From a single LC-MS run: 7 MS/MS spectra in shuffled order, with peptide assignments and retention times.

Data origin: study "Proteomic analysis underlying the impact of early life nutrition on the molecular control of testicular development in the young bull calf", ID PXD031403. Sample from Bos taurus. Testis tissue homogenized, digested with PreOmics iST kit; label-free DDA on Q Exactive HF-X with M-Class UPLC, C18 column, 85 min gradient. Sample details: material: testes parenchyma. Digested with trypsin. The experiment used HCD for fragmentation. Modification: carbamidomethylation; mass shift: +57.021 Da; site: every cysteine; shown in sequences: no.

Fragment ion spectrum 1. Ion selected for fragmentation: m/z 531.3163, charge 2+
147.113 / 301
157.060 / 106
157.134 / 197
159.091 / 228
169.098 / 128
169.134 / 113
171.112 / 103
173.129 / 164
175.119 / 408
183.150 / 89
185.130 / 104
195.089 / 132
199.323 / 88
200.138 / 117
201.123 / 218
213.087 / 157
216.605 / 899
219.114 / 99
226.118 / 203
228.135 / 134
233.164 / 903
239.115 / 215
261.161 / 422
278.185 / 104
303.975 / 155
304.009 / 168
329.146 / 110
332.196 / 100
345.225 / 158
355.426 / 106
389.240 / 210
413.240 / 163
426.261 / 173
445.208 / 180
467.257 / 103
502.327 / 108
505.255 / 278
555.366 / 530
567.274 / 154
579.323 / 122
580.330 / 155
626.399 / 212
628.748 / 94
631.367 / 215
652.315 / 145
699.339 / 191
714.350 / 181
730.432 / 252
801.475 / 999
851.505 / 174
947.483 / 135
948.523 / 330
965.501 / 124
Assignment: IFAVEILEK
Confidence in the match: 0.99
Peak assignments: 147.113: y1, 233.164: a2, 261.161: b2, 332.196: b3, 389.240: y3, 413.240: internal AVEI, 502.327: y4, 631.367: y5, 730.432: y6, 801.475: y7, 948.523: y8
RT (min): 84.6

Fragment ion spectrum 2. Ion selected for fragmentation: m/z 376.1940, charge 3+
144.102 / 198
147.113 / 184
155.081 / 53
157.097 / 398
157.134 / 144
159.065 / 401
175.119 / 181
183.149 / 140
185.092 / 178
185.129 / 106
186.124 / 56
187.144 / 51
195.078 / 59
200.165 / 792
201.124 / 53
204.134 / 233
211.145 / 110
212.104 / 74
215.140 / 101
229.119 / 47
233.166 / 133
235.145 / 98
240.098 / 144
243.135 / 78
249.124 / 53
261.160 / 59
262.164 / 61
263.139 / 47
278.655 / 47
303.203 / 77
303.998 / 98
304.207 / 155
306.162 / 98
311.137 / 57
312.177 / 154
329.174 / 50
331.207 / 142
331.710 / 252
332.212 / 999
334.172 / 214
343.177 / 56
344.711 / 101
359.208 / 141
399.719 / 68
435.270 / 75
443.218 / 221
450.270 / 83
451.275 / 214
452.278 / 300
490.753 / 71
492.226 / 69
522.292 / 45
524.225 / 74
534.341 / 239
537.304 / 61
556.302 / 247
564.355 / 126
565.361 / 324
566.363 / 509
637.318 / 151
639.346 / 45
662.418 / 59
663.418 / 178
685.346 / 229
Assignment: EQALELMHR
Confidence in the match: 0.99
Peak assignments: 175.119: y1, 240.098: b2-H2O, 278.655: y4²⁺, 311.137: b3-H2O, 312.177: y2, 334.172: y5-H2O²⁺, 343.177: y5²⁺, 399.719: y6²⁺, 443.218: y3, 490.753: y8-NH3²⁺, 556.302: y4, 685.346: y5
RT (min): 41.9

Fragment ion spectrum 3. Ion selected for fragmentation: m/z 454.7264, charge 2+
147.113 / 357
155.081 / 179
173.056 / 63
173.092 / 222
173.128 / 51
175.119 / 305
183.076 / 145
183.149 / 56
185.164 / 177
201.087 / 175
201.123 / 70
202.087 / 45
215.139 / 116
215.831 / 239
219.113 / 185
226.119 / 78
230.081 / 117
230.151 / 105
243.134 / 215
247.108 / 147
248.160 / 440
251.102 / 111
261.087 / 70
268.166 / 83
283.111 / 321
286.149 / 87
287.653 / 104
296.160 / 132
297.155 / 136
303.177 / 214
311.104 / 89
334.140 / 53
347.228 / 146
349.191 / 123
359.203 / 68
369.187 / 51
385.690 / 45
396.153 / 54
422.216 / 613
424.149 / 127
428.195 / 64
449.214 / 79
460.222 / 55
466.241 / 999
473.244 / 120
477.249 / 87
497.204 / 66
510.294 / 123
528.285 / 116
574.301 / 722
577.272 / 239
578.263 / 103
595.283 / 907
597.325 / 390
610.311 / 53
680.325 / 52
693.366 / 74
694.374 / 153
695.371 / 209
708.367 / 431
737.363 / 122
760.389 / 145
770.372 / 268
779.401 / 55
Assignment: EALEYQR
Confidence in the match: 0.99
Peak assignments: 173.092: a2, 175.119: y1, 183.076: b2-H2O, 201.087: b2, 286.149: y2-NH3, 296.160: b3-H2O, 303.177: y2, 449.214: y3-NH3, 466.241: y3, 577.272: y4-H2O, 595.283: y4, 708.367: y5, 779.401: y6
Probably co-isolated: M[+15.9949]YSYVTK [z=2] - 147.113: y1, 248.160: y2, 311.104: b2, 347.228: y3, 510.294: y4, 597.325: y5, 760.389: y6
RT (min): 25.1

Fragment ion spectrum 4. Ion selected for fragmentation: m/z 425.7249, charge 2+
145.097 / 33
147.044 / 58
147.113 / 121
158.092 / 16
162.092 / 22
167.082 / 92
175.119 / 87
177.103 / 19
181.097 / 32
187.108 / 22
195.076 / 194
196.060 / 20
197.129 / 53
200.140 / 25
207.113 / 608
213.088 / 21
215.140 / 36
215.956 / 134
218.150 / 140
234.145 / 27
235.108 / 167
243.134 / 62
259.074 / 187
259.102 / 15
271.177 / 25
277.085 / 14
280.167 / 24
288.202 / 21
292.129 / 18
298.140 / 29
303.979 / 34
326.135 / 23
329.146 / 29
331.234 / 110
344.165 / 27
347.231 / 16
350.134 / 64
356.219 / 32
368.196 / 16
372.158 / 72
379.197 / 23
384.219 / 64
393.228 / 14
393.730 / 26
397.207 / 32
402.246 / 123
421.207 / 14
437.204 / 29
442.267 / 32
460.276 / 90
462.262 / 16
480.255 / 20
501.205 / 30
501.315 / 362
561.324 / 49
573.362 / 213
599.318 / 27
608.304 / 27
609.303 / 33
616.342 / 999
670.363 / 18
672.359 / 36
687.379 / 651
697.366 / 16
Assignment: YADVNLR
Confidence in the match: 0.99
Peak assignments: 158.092: y1-NH3, 175.119: y1, 207.113: a2, 235.108: b2, 271.177: y2-NH3, 288.202: y2, 329.146: internal DVN, 350.134: b3, 402.246: y3, 501.315: y4, 599.318: y5-NH3, 616.342: y5, 687.379: y6
RT (min): 33.1

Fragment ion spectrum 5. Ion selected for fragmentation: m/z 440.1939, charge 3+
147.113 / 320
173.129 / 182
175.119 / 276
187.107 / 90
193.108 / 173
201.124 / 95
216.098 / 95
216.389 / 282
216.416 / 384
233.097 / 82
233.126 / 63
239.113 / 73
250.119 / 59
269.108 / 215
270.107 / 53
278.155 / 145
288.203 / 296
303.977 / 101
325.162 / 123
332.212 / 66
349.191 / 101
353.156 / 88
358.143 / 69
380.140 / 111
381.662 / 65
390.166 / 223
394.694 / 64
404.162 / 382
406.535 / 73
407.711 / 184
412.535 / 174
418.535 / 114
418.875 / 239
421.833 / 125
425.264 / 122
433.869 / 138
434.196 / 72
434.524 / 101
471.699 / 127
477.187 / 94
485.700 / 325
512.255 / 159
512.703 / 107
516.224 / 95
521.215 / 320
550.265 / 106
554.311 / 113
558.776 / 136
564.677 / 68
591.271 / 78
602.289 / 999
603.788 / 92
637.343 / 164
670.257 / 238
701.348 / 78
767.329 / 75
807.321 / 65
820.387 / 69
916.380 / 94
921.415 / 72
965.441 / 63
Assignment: HMETGNHYAMK
Confidence in the match: 0.99
Peak assignments: 147.113: y1, 269.108: b2, 278.155: y2, 325.162: y5²⁺, 349.191: y3, 380.140: b3-H2O, 404.162: b7²⁺, 434.196: precursor-H2O³⁺, 434.524: precursor-NH3³⁺, 477.187: b8-NH3²⁺, 485.700: b8²⁺, 512.255: y4, 512.703: b9-NH3²⁺, 521.215: b9²⁺, 670.257: b6, 807.321: b7, 820.387: y7, 921.415: y8
RT (min): 18.7

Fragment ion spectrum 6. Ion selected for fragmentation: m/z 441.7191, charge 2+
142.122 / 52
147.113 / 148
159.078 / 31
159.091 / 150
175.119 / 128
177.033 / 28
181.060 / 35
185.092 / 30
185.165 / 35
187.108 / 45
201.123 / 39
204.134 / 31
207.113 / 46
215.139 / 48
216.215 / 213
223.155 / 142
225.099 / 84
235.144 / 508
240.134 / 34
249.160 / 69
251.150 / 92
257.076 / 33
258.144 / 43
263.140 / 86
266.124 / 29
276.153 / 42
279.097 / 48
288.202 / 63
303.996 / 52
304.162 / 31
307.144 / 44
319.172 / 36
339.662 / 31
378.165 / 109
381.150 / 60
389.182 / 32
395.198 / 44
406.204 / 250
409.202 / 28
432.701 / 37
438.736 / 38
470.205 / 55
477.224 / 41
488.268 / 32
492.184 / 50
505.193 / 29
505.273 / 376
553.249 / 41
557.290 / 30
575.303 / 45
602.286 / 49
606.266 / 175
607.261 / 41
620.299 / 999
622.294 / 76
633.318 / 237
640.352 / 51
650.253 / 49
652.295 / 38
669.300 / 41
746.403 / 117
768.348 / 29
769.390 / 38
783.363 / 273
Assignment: VYDVSSGR
Confidence in the match: 0.99
Peak assignments: 175.119: y1, 187.108: internal VS, 235.144: a2, 263.140: b2, 279.097: internal YD, 319.172: y3, 378.165: b3, 406.204: y4, 505.273: y5, 602.286: y6-H2O, 620.299: y6, 783.363: y7
RT (min): 21.3

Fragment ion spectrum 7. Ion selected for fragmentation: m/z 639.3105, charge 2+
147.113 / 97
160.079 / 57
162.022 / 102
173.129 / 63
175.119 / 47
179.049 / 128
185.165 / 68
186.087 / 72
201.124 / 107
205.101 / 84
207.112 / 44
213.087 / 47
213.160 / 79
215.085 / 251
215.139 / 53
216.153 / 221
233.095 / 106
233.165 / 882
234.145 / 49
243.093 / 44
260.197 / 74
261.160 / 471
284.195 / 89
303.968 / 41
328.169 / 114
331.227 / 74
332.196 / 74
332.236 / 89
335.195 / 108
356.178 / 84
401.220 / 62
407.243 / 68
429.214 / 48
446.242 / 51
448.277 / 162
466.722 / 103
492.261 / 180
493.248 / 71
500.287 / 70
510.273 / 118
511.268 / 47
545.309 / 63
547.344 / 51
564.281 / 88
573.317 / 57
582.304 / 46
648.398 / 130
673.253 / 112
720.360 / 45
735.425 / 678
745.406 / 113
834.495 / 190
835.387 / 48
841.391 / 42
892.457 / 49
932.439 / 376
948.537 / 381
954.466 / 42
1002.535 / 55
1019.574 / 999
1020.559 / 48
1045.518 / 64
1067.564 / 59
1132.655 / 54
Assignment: MTLPDVDMDLK
Confidence in the match: 0.99
Peak assignments: 147.113: y1, 205.101: a2, 215.085: b2-H2O, 233.095: b2, 260.197: y2, 328.169: b3-H2O, 466.722: y8²⁺, 720.360: y6, 835.387: y7, 932.439: y8, 1045.518: y9
RT (min): 80.2